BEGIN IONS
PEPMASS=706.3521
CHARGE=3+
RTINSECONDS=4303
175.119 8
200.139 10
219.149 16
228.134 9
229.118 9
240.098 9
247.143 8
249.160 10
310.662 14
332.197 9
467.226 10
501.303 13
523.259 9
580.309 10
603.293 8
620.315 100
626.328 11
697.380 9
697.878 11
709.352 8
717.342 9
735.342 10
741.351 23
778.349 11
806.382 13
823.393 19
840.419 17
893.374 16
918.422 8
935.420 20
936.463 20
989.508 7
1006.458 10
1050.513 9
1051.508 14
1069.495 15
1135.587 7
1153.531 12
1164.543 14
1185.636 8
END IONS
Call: VFFVHEGYQGLVDGGDHIK
Certainty: probable
Explained intensity: 19%
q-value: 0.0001
Residues whose order the peaks leave open: V1-F2, F3-G10, G14-K19
Peak annotations: y6 = 626.328 | y7 = 741.351 | y8 = 840.419 | b2 = 247.143 | b10 = 1164.543 | y8-NH3 = 823.393 | a2 = 219.149

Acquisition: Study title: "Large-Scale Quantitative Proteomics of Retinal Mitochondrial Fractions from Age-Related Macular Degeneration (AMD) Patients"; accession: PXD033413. Biological source: Homo sapiens. Conditions of this sample: material: retinal pigment epithelium, organelle-enriched fraction; clinical group: early AMD (Minnesota Grading System stage 2). Proteins were subjected to digestion with trypsin. The mass spectrometer used for acquisition was Orbitrap Fusion Lumos.